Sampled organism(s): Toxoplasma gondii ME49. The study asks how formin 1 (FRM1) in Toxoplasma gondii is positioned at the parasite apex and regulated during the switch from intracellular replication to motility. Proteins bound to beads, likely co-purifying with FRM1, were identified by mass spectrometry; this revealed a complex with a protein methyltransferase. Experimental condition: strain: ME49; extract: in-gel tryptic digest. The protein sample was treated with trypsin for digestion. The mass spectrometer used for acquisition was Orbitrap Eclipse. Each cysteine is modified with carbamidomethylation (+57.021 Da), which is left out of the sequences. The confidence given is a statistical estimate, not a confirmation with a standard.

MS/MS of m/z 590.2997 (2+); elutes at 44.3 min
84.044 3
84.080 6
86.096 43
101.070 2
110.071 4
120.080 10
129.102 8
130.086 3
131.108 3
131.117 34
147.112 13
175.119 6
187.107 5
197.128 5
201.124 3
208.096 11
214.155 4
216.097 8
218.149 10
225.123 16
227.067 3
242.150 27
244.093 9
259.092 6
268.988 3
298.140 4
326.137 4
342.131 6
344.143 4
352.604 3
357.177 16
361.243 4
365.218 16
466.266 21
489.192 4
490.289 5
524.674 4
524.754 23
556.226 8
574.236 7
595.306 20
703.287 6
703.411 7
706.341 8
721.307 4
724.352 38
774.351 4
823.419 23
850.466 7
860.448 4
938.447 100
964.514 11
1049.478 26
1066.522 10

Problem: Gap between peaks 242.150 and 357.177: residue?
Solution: The peaks are 115.027 apart, matching aspartate (D) with residue mass 115.027.

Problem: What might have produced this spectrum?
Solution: LQDVEETFAK 0.99

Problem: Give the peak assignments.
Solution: y8 at 938.45 | L/I immonium at 86.10 | y6 at 724.35 | b2 at 242.15 | y9-NH3 at 1049.48 | y9-H2O 2+ at 524.75 | y7 at 823.42 | y4 at 466.27 | y5 at 595.31 | b3 at 357.18 | b2-NH3 at 225.12 | y3 at 365.22 | y1 at 147.11 | y2 at 218.15 | F immonium at 120.08 | int. QD at 244.09 | int. QD-CO at 216.10 | y1-H2O at 129.10 | y6-H2O at 706.34 | K-NH3 immonium at 84.08 | int. EE at 259.09 | int. DVE-H2O at 326.14 | int. DVE at 344.14 | a2 at 214.16 | y2-NH3 at 201.12 | y1-NH3 at 130.09 | E-H2O immonium at 84.04 | Q immonium at 101.07

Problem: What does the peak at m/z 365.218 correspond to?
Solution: The peak at m/z 365.218 is assigned to y3, which represents the last 3 residues (FAK), charge 1+.

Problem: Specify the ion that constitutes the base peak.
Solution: m/z 938.447 is y8: the last 8 residues (DVEETFAK), charge 1+.

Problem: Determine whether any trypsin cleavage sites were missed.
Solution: Missed cleavages: none.

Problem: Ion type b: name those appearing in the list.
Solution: b2 and b3.